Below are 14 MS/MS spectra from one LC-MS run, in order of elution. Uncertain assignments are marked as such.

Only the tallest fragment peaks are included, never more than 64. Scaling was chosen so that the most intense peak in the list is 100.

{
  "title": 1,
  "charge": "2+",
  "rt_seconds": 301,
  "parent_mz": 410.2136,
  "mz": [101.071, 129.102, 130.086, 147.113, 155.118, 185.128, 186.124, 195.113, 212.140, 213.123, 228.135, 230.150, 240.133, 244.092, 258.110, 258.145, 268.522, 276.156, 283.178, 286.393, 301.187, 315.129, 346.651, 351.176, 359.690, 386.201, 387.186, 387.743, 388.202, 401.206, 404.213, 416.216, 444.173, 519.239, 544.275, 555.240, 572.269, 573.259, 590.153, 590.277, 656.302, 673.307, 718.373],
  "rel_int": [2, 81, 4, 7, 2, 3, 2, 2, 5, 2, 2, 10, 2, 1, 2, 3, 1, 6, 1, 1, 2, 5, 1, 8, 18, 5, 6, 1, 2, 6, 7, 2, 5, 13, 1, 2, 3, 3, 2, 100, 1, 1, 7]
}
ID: TKADQEK, 0.99
Explained peaks: {"101.071": "Imm-Q", "129.102": "y1-H2O", "130.086": "y1-NH3", "147.113": "y1", "212.140": "b2-H2O", "213.123": "b2-NH3", "230.150": "b2", "244.092": "int. DQ", "258.110": "int. QE", "258.145": "y2-H2O", "276.156": "y2", "283.178": "b3-H2O", "301.187": "b3", "315.129": "int. ADQ", "351.176": "y6-NH3^2", "359.690": "y6^2", "386.201": "y3-H2O", "387.186": "y3-NH3", "401.206": "precursor-H2O^2", "404.213": "y3", "416.216": "b4", "444.173": "int. ADQE", "519.239": "y4", "544.275": "b5", "572.269": "y5-H2O", "573.259": "y5-NH3", "590.277": "y5", "673.307": "b6", "718.373": "y6"}

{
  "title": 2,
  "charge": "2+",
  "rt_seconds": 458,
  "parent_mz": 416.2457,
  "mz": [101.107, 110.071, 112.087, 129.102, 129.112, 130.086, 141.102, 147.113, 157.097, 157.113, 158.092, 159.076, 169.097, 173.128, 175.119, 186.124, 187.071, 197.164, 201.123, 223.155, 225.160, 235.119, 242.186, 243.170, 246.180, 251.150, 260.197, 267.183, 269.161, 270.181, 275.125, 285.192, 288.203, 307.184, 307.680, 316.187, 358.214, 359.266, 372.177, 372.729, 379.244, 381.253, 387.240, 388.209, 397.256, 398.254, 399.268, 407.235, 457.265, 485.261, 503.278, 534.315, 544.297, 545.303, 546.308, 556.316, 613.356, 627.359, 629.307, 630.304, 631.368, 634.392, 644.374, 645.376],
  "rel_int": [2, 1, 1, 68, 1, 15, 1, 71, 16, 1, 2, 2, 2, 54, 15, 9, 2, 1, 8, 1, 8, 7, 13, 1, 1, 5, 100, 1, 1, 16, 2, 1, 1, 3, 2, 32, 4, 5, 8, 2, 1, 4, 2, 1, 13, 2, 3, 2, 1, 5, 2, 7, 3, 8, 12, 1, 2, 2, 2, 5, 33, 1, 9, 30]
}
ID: SLPHHLK, 0.99
Explained peaks: {"101.107": "Imm-K", "110.071": "Imm-H", "129.102": "y1-H2O", "130.086": "y1-NH3", "147.113": "y1", "173.128": "a2", "201.123": "b2", "223.155": "int. HL-CO", "235.119": "int. PH", "242.186": "y2-H2O", "243.170": "y2-NH3", "251.150": "int. HL", "260.197": "y2", "270.181": "a3", "275.125": "int. HH", "316.187": "y5^2", "372.177": "int. PHH", "372.729": "y6^2", "379.244": "y3-H2O", "388.209": "int. HHL", "397.256": "y3", "407.235": "precursor-H2O^2", "485.261": "int. LPHH", "534.315": "y4", "631.368": "y5"}

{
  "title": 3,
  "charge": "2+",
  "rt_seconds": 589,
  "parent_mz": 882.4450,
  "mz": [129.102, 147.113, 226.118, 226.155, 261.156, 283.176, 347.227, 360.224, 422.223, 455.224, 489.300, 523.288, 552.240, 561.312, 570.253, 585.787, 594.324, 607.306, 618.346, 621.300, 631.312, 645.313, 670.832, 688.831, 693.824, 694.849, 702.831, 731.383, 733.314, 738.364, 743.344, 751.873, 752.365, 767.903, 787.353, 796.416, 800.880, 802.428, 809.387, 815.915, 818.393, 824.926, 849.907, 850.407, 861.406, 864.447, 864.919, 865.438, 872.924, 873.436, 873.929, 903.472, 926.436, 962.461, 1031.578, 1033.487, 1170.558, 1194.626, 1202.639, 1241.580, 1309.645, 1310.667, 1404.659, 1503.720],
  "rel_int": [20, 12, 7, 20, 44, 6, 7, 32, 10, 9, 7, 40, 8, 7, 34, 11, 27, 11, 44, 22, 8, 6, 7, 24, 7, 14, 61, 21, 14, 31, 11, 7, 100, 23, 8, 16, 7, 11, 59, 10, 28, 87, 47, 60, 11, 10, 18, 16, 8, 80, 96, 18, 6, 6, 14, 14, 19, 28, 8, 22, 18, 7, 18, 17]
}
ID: DGGPKDYKTAHAYVNK, 0.90
Explained peaks: {"129.102": "y1-H2O", "147.113": "y1", "226.155": "int. PK", "261.156": "y2", "283.176": "int. GPK", "360.224": "y3", "455.224": "b5", "523.288": "y4", "552.240": "b6-H2O", "570.253": "b6", "585.787": "b11^2", "594.324": "y5", "621.300": "b12^2", "693.824": "b13-H2O^2", "702.831": "b13^2", "731.383": "y6", "733.314": "b7", "752.365": "b14^2", "767.903": "y13^2", "796.416": "y14^2", "800.880": "b15-NH3^2", "802.428": "y7", "809.387": "b15^2", "815.915": "y15-H2O^2", "824.926": "y15^2", "861.406": "b8", "873.436": "precursor-H2O^2", "873.929": "precursor-NH3^2", "903.472": "y8", "962.461": "b9", "1033.487": "b10", "1170.558": "b11", "1194.626": "y10", "1241.580": "b12", "1309.645": "y11", "1404.659": "b13", "1503.720": "b14"}

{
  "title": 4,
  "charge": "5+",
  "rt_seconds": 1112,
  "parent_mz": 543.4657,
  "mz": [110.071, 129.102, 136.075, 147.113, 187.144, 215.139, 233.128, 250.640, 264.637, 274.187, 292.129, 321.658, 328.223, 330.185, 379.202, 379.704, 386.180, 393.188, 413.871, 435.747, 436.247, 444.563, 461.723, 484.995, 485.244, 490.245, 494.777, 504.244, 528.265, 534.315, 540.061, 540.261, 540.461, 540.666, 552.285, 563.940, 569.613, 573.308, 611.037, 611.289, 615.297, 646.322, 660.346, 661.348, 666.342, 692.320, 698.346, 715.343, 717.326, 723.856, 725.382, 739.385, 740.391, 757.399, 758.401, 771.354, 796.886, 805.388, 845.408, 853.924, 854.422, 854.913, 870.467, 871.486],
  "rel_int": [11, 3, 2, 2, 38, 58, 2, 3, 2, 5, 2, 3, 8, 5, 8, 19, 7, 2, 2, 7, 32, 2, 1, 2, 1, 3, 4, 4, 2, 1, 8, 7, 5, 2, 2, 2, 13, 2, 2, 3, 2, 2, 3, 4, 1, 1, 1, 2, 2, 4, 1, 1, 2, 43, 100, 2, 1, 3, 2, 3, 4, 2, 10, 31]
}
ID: RFSHNEVHPYDEVDWTRRDVR, 0.99
Explained peaks: {"110.071": "Imm-H", "136.075": "Imm-Y", "264.637": "b4^2", "274.187": "y2", "321.658": "b5^2", "330.185": "y7^3", "386.180": "b6^2", "444.563": "y10^3", "494.777": "y7^2", "504.244": "b8^2", "528.265": "b4", "540.061": "precursor-NH3^5", "540.261": "precursor-NH3^5 M+1", "540.461": "precursor-NH3^5 M+2", "540.666": "precursor-NH3^5 M+3", "552.285": "y8^2", "569.613": "y13^3", "615.297": "y14^3", "666.342": "y10^2", "715.343": "y11-NH3^2", "723.856": "y11^2", "771.354": "b6", "805.388": "y12^2", "845.408": "y13-NH3^2", "853.924": "y13^2", "854.422": "y13^2 M+1"}

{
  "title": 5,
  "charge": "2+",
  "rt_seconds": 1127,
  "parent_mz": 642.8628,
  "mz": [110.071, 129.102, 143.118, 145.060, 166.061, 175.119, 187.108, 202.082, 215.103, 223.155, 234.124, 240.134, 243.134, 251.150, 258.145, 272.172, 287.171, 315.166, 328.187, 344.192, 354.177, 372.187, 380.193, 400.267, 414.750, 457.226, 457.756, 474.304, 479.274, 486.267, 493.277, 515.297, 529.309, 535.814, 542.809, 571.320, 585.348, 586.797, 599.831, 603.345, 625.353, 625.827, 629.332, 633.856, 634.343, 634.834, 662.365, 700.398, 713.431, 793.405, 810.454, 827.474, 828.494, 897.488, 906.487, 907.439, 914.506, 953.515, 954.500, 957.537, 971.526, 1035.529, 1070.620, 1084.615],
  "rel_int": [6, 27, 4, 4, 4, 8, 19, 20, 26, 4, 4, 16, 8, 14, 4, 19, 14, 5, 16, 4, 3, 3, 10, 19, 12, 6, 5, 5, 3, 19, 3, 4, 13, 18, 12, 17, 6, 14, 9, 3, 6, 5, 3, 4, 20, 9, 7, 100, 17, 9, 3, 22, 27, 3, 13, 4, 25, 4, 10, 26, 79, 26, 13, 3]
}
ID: DVLEKPEVISR, 0.99
Explained peaks: {"175.119": "y1", "187.108": "a2", "215.103": "b2", "328.187": "b3", "414.750": "y7^2", "457.226": "b4", "474.304": "y4", "479.274": "y8^2", "535.814": "y9^2", "585.348": "y10^2", "603.345": "y5", "633.856": "precursor-H2O^2", "634.343": "precursor-NH3^2", "700.398": "y6", "793.405": "b7-H2O", "828.494": "y7", "957.537": "y8", "1070.620": "y9"}

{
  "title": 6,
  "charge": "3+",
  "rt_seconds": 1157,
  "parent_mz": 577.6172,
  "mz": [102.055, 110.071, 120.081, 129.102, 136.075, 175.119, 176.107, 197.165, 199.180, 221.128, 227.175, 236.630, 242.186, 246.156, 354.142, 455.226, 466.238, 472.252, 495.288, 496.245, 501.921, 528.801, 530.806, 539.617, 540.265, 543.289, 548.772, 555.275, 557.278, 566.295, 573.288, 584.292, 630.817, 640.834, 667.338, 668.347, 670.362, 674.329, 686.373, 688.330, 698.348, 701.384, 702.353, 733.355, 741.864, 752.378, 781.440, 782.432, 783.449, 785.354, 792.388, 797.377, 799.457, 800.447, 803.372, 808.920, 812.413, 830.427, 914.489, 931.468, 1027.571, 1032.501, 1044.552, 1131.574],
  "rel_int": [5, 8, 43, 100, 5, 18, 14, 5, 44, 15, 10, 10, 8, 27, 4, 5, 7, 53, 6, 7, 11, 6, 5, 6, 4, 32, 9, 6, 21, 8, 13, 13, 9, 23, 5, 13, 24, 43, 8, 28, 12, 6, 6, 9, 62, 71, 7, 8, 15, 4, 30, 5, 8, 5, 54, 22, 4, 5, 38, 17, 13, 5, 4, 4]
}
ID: FTSDLAHQEWNARR, 0.99
Explained peaks: {"102.055": "Imm-E", "110.071": "Imm-H", "120.081": "Imm-F", "175.119": "y1", "221.128": "a2", "540.265": "y8-NH3^2", "548.772": "y8^2", "584.292": "y9^2", "640.834": "y10^2", "698.348": "y11^2", "733.355": "y12-NH3^2", "741.864": "y12^2", "792.388": "y13^2"}
Apparently also in the isolation window: LLKDESLKEMAPEAR [z=3] - b2 227.175, y2 246.156, y4 472.252, y5 543.289, y6 674.329, b6 686.373, b7 799.457, y7 803.372, y8 931.468, y9 1044.552

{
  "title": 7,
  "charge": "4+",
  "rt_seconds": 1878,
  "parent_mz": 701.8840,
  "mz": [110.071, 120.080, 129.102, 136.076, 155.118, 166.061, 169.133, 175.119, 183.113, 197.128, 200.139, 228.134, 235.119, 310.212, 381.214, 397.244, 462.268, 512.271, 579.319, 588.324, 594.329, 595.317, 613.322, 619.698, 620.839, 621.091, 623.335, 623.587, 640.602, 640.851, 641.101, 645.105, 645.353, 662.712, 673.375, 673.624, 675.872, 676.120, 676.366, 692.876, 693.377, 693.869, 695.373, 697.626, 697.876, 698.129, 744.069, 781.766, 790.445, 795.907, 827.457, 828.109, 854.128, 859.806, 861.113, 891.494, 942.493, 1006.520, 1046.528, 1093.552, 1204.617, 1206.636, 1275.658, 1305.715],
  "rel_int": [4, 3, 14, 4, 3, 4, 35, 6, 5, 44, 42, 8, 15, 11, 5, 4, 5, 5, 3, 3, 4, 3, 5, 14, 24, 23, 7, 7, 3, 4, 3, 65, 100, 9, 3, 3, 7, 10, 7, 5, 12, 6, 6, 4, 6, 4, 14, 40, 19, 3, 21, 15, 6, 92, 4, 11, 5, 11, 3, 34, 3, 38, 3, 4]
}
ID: NLPHLEDEVRVIGYPIGGNRLSVTR, 0.90
Explained peaks: {"110.071": "Imm-H", "136.076": "Imm-Y", "175.119": "y1", "200.139": "a2", "228.134": "b2", "462.268": "y4", "619.698": "y17^3", "620.839": "y22^4", "621.091": "y22^4 M+1", "645.105": "y23^4", "645.353": "y23^4 M+1", "662.712": "y18^3", "673.375": "y24^4", "673.624": "y24^4 M+1", "695.373": "y13^2", "697.626": "precursor-NH3^4", "697.876": "precursor-NH3^4 M+1", "698.129": "precursor-NH3^4 M+2", "744.069": "b20^3", "781.766": "b21^3", "827.457": "y22^3", "859.806": "y23^3", "942.493": "y9-NH3", "1206.636": "b22-H2O^2"}

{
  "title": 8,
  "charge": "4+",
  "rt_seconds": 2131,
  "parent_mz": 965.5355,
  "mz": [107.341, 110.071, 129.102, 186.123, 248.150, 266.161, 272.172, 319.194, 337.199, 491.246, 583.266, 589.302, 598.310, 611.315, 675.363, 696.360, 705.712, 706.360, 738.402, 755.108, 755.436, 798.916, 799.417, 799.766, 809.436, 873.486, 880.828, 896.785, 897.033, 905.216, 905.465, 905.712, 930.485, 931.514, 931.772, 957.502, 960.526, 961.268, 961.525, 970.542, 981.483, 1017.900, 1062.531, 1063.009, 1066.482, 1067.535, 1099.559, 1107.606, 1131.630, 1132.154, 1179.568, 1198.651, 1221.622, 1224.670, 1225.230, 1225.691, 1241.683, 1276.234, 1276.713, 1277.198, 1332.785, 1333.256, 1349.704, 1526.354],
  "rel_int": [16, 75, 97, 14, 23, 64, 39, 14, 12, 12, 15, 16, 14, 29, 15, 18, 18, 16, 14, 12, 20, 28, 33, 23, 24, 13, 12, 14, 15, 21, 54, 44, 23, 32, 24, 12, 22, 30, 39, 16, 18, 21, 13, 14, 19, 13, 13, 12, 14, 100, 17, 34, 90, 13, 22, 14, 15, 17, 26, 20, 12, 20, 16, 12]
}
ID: HKAMDLIGDLTLCGKPILGHVIAIKPGHGPNTELTAK, 0.99
Explained peaks: {"110.071": "Imm-H", "129.102": "y1-H2O", "186.123": "int. GK", "248.150": "b2-H2O", "266.161": "b2", "319.194": "y3", "337.199": "b3", "491.246": "b9^2", "583.266": "b5", "589.302": "b11-H2O^2", "598.310": "b11^2", "611.315": "y12^2", "675.363": "y13^2", "696.360": "b6", "706.360": "b13^2", "738.402": "b21^3", "755.108": "y22^3", "755.436": "y22^3 M+1", "798.916": "b15^2", "799.417": "b15^2 M+1", "809.436": "b7", "930.485": "y9", "960.526": "b18^2", "961.268": "precursor-NH3^4", "961.525": "y19-H2O^2", "970.542": "y19^2", "981.483": "b9", "1132.154": "y22^2", "1198.651": "y35^3", "1221.622": "y12", "1349.704": "y13"}

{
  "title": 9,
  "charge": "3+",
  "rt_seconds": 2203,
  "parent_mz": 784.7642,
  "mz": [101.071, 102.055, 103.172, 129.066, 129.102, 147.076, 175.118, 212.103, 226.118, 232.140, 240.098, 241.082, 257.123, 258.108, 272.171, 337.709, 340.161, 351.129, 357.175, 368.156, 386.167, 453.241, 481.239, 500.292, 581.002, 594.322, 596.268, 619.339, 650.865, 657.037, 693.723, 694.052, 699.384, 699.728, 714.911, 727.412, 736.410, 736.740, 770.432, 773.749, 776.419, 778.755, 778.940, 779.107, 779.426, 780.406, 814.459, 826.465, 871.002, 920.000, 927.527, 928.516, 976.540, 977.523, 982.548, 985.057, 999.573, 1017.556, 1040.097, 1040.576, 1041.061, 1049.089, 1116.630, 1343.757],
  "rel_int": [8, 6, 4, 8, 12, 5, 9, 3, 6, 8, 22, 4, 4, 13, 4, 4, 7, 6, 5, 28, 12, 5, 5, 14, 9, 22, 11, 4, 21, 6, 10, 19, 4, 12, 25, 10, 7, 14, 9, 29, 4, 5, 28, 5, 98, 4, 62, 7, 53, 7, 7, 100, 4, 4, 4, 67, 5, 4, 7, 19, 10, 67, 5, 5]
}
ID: GKTLFQKIWDAHTVGILPDGR, 0.90
Explained peaks: {"101.071": "Imm-Q", "175.118": "y1", "232.140": "y2", "727.412": "y7", "778.755": "precursor-H2O^3", "826.465": "y8", "927.527": "y9"}

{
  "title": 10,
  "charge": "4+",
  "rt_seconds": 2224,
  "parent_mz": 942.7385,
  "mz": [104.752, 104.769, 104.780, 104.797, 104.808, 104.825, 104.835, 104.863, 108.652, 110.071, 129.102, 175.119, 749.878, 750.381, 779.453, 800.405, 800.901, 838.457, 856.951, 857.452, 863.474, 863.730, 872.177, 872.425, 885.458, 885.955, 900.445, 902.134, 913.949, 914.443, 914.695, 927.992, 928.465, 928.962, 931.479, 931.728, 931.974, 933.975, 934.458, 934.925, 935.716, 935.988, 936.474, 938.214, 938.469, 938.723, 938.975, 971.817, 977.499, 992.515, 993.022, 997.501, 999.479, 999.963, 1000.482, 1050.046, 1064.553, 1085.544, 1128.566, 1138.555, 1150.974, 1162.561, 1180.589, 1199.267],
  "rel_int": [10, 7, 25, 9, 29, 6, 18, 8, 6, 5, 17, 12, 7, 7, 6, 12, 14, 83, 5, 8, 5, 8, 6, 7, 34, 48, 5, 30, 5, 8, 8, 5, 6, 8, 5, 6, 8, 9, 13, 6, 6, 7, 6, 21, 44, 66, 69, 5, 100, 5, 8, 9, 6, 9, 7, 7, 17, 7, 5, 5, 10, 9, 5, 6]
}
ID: VIAPWRDPEFRQQFPGRTEMIAYAESHGIPIR, 0.60; or none of these, 0.40
Explained peaks: {"110.071": "Imm-H", "175.119": "y1", "779.453": "y7", "838.457": "b7", "885.955": "b14^2", "902.134": "y23^3", "977.499": "y25^3", "1064.553": "b9", "1128.566": "b29^3"}

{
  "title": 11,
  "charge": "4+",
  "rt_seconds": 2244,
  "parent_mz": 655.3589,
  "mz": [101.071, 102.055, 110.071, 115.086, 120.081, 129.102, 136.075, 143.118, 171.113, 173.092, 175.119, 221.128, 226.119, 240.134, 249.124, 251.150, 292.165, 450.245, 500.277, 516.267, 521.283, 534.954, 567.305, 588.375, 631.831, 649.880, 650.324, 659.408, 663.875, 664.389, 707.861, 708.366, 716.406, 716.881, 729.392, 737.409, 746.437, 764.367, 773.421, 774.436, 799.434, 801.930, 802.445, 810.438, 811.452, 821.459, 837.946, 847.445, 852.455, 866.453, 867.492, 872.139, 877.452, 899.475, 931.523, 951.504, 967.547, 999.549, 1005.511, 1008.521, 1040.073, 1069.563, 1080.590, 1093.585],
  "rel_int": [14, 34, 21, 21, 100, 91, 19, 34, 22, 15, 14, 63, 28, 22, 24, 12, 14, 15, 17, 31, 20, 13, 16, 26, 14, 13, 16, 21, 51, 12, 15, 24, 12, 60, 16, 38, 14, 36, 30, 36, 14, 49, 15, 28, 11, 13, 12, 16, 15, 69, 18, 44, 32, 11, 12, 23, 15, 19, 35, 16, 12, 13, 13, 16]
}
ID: TFYKPALAELEKLDPQDASGILAK, 0.90
Explained peaks: {"101.071": "Imm-Q", "102.055": "Imm-E", "120.081": "Imm-F", "129.102": "y1-H2O", "136.075": "Imm-Y", "221.128": "a2", "249.124": "b2", "500.277": "y10^2", "588.375": "y6", "659.408": "y7", "708.366": "b6", "774.436": "y8", "801.930": "b14-NH3^2", "810.438": "b14^2", "821.459": "b7", "899.475": "y17^2", "999.549": "y10", "1040.073": "y20^2"}
Apparently also in the isolation window: HIQHFPVRTPIFEELGIEKQINEAFQR [z=5] - y1 175.119, b2 251.150, y3 450.245, b4 516.267, y4 521.283, y5 650.324, y6 764.367, y7 877.452, y8 1005.511

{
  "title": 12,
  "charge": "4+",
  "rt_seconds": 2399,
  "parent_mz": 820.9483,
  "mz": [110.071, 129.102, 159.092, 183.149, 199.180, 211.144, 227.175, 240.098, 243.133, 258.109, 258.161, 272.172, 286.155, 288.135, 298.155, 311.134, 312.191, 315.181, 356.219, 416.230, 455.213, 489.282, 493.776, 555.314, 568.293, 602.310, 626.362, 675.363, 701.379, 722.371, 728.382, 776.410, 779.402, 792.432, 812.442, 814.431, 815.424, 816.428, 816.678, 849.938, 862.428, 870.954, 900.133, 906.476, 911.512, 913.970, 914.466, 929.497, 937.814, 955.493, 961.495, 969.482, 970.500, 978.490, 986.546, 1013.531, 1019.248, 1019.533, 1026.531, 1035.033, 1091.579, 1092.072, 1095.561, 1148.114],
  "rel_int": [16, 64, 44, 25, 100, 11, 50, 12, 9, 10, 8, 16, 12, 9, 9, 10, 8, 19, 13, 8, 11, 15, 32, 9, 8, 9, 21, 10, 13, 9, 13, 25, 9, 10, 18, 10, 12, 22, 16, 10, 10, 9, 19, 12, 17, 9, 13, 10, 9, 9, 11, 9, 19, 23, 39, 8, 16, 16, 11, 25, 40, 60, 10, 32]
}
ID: LLEQAALSCPVKHSLHPDIEIPITWKWVG, 0.90
Explained peaks: {"110.071": "Imm-H", "159.092": "Imm-W", "183.149": "int. IP-CO", "199.180": "a2", "211.144": "int. IP", "227.175": "b2", "240.098": "int. EQ-H2O", "243.133": "int. LE", "258.109": "int. EQ", "258.161": "int. WV-CO", "286.155": "int. WV", "288.135": "int. TW", "312.191": "int. PIT", "315.181": "int. WK", "356.219": "b3", "416.230": "int. TWK", "455.213": "int. PDIE", "489.282": "y4", "493.776": "y8^2", "555.314": "b5", "602.310": "int. TWKW", "626.362": "int. PITWK", "675.363": "y5", "776.410": "y6", "812.442": "int. PITWKW", "961.495": "b18-H2O^2", "970.500": "b18^2", "986.546": "y8", "1026.531": "b10", "1091.579": "b20^2", "1092.072": "b20^2 M+1", "1148.114": "b21^2"}

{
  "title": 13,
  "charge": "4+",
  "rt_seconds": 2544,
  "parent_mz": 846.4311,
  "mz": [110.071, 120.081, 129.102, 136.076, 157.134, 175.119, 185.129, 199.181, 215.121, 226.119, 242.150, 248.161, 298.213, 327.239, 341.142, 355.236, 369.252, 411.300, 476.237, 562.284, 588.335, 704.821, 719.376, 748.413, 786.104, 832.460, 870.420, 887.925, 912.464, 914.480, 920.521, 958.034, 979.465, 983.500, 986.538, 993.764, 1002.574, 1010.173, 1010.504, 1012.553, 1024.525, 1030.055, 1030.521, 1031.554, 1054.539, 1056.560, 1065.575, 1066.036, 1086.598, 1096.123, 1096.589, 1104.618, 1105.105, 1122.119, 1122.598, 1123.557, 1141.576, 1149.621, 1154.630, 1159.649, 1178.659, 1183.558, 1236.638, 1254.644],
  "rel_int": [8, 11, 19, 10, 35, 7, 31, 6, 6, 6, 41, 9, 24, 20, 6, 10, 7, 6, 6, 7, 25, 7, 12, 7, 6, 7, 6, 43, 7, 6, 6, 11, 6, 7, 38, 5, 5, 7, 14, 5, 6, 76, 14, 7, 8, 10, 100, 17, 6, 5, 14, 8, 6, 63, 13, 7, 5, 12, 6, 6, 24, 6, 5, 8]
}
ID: AIGLPGNAKAMLEAASLPQDMDDAGLLMPKDTK, 0.90
Explained peaks: {"129.102": "y1-H2O", "157.134": "a2", "185.129": "b2", "242.150": "b3", "248.161": "y2", "327.239": "a4", "355.236": "b4", "588.335": "y5", "719.376": "y6", "748.413": "b16^2", "832.460": "y7", "887.925": "y16^2", "979.465": "y18-NH3^2", "1002.574": "y9", "1010.173": "y29^3", "1010.504": "y29^3 M+1", "1123.557": "y21^2"}

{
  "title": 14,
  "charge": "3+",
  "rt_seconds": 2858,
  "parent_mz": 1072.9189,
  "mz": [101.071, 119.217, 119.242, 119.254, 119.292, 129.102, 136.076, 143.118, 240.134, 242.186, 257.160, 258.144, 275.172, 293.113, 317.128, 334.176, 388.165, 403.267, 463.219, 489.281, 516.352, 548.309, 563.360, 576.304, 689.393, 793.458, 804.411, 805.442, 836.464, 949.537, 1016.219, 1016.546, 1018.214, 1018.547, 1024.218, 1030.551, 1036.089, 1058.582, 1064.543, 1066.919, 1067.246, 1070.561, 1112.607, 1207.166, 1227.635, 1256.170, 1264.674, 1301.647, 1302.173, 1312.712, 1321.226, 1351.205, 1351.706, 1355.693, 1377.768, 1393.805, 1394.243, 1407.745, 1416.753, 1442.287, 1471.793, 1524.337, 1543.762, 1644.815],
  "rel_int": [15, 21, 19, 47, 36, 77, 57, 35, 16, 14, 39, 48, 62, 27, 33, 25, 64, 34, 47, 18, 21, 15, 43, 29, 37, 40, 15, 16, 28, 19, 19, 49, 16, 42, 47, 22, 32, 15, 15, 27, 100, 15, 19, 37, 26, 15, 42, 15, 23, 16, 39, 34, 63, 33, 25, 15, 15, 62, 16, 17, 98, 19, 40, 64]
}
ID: GIYELLDINDTLRDMITDRAPSVVLKQK, 0.90
Explained peaks: {"101.071": "Imm-Q", "129.102": "y1-H2O", "136.076": "Imm-Y", "143.118": "a2", "242.186": "int. LK", "257.160": "y2-H2O", "258.144": "y2-NH3", "275.172": "y2", "293.113": "int. YE", "334.176": "b3", "403.267": "y3", "463.219": "b4", "516.352": "y4", "548.309": "a5", "563.360": "y10^2", "576.304": "b5", "689.393": "b6", "793.458": "y14^2", "804.411": "b7", "1016.219": "y26^3", "1016.546": "y26^3 M+1", "1036.089": "y18^2", "1066.919": "precursor-H2O^3", "1067.246": "precursor-NH3^3", "1207.166": "y21^2", "1256.170": "y22-NH3^2", "1264.674": "y22^2", "1312.712": "y23-NH3^2", "1321.226": "y23^2", "1351.205": "b24^2", "1351.706": "b24^2 M+1", "1377.768": "y24^2", "1407.745": "b25^2", "1442.287": "y25^2", "1471.793": "b26^2"}
Apparently also in the isolation window: AMNAITGMQDYLFTVNSIR [z=2] - b3 317.128, b4 388.165, y4 489.281, y7 836.464, y9 1112.607, y10 1227.635, y11 1355.693, y13 1543.762, y14 1644.815

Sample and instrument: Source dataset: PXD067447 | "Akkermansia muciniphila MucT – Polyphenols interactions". In terms of species, the sample is from Akkermansia muciniphila ATCC BAA-835. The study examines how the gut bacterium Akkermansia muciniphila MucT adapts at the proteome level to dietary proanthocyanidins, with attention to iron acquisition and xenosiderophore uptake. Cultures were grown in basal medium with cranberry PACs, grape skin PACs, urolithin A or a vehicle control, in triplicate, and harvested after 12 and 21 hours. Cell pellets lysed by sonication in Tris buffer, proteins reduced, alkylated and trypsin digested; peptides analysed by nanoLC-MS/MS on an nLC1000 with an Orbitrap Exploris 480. Sample details: strain: MucT (ATCC BAA-835); material: cells; medium: basal medium; treatment: vehicle control; time: 21 h. Digest: trypsin. Instrument = Orbitrap Exploris 480; fragmentation = HCD.